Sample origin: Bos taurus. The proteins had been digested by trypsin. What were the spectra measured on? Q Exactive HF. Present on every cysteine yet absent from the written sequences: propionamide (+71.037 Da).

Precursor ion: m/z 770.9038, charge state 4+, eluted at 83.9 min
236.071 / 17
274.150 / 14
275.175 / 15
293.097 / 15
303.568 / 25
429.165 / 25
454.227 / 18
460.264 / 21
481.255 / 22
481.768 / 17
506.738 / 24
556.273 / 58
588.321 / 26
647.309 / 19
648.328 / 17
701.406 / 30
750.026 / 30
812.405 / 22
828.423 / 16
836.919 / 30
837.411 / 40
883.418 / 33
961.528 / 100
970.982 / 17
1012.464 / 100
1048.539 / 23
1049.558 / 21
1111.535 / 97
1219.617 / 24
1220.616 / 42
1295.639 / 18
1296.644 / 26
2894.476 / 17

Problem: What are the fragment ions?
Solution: y3 +WVR 460.264, y4 +Q 588.321, y5 +L 701.406, y7 +PY 961.528, y8 +S 1048.539, y10 +GN 1219.617, y14^2 836.919, y25 2894.476, b8 883.418, b9 +E 1012.464, b9^2 506.738, b10 +V 1111.535, b10^2 556.273, b12 +IA 1295.639, b12^2 648.328, int(PVEQ) 454.227, b12 iso1 1296.644

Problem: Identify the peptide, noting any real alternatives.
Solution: SVHPYEVAEVIALPVEQGNSPYLQWVR
ID confidence: 99%